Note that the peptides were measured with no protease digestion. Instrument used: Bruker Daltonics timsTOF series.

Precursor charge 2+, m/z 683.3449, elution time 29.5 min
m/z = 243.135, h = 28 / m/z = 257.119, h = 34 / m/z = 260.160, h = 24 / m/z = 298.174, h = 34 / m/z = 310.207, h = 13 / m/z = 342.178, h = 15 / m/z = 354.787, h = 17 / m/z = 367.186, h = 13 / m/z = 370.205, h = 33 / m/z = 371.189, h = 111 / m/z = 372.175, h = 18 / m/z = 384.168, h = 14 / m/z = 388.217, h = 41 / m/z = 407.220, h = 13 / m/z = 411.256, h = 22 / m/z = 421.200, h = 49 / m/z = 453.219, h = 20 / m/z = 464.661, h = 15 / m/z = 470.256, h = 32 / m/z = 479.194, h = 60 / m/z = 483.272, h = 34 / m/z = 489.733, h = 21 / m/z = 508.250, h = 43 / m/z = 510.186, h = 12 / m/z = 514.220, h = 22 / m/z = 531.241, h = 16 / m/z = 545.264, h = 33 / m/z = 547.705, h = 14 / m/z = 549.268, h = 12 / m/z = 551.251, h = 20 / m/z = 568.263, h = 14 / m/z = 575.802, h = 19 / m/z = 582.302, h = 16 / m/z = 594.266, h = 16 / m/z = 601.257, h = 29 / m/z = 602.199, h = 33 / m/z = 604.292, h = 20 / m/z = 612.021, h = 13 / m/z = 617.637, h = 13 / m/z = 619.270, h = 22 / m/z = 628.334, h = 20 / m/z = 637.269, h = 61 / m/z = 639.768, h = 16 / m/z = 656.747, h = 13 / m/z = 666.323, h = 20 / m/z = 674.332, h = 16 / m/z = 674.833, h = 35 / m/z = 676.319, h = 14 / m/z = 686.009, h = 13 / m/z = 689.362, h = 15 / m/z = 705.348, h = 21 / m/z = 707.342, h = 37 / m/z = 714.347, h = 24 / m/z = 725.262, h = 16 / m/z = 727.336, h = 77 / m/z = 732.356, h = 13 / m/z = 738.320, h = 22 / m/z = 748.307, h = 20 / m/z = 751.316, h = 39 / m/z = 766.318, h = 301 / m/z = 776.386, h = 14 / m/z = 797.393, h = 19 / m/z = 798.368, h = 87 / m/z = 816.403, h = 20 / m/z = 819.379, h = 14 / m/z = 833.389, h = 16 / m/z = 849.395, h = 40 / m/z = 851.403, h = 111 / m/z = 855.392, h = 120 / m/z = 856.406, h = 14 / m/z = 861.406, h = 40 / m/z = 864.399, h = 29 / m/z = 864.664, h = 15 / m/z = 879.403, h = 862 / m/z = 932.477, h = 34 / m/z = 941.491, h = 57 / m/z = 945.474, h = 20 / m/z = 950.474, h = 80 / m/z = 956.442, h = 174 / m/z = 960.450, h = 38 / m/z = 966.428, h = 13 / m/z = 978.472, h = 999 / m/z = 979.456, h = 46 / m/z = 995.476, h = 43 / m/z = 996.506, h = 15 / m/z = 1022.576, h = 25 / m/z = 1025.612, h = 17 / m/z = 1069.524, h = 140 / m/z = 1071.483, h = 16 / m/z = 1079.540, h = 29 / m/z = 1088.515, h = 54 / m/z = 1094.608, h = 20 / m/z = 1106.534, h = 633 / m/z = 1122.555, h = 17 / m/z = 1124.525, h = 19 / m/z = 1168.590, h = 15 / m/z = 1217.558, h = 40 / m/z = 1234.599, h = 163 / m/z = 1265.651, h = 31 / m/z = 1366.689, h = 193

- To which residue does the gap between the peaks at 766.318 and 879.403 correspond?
  The spacing of 113.085 matches leucine or isoleucine (L/I), whose residue mass is 113.084.

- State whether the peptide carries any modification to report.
  No modifications to list.

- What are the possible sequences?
  * KEYSEELVQQL (99%)

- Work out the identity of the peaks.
  243.135,y2-NH3
257.119,int. QQ
260.160,y2
370.205,y3-H2O
371.189,y3-NH3
372.175,int. EEL
388.217,y3
421.200,b3
470.256,y4-NH3
489.733,b8^2+
508.250,b4
545.264,b9-NH3^2+
619.270,b5-H2O
637.269,b5
674.332,precursor-H2O^2+
674.833,precursor-NH3^2+
738.320,a6
748.307,b6-H2O
766.318,b6
851.403,a7
861.406,b7-H2O
879.403,b7
945.474,y8
950.474,a8
960.450,b8-H2O
978.472,b8
1088.515,b9-H2O
1106.534,b9
1217.558,b10-NH3
1234.599,b10

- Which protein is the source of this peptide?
  Fasciculation and elongation protein zeta-2 (FEZ2, Q9UHY8), residues 233 to 243.